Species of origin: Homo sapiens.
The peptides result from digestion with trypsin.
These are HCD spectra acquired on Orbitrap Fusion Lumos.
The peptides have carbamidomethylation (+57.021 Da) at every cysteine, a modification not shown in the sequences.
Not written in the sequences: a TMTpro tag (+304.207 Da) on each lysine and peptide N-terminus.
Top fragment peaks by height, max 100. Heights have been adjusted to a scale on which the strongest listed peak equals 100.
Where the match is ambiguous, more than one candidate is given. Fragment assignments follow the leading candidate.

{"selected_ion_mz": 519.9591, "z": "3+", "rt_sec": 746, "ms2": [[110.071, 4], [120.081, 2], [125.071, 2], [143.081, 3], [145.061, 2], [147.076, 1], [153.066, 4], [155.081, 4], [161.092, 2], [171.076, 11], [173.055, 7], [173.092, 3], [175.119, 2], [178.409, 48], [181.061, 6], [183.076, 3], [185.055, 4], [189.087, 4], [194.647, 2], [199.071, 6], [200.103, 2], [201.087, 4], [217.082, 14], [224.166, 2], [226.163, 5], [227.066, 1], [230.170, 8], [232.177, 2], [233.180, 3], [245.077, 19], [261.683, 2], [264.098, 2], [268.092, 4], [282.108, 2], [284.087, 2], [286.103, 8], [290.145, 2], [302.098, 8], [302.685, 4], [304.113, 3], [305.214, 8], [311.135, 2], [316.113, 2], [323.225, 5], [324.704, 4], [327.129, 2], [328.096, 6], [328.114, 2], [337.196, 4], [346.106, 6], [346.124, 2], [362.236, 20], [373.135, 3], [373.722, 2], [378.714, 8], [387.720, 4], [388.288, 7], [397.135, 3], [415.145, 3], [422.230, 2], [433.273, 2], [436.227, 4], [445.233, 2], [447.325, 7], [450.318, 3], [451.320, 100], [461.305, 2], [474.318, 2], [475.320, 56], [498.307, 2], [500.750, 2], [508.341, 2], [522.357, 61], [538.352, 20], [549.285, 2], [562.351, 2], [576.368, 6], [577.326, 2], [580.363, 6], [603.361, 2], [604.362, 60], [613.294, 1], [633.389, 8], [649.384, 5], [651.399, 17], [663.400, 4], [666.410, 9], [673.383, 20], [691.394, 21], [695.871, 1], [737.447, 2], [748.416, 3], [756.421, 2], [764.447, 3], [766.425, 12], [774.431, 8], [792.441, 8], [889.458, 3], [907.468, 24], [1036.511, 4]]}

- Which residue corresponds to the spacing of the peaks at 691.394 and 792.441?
  Observed 101.047, residue mass 101.048, matched to threonine (T).

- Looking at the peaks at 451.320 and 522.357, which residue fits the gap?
  Subtraction gives 71.037, which matches the residue mass of alanine (A) (71.037).

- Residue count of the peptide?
  It has 9 residues.

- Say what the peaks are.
  161.09: internal-ST-CO, 171.08: internal-ST-H2O, 173.09: internal-EA-CO, 183.08: internal-EA-H2O, 189.09: internal-ST, 199.07: internal-ES-H2O, 201.09: internal-EA, 217.08: internal-ES, 226.16: y1++, 227.07: internal-DE-H2O, 245.08: internal-DE, 261.68: y2++, 286.10: internal-STD-H2O, 304.11: internal-STD, 305.21: intact tag, 316.11: internal-DEA, 328.11: internal-TDE-H2O, 346.12: internal-TDE, 362.24: b1, 447.33: a2, 451.32: y1, 475.32: b2, 522.36: y2, 576.37: a3, 604.36: b3, 633.39: y3-H2O, 651.40: y3, 663.40: a4, 673.38: b4-H2O, 691.39: b4, 748.42: y4-H2O, 764.45: a5, 766.43: y4, 774.43: b5-H2O, 792.44: b5, 889.46: b6-H2O, 907.47: b6, 1036.51: b7

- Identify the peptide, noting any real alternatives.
    GIESTDEAK [99%]

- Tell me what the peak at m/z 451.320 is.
  The signal at m/z 451.320 corresponds to y1, namely the last residue (K), charge 1+.

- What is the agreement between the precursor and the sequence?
  Using the theoretical m/z of 519.9587, one obtains an error of +0.8 ppm.

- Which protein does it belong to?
  Conserved oligomeric Golgi complex subunit 4 (COG4, Q9H9E3), residues 533 to 541.

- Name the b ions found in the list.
  b1, b2, b3, b4, b5, b6 and b7.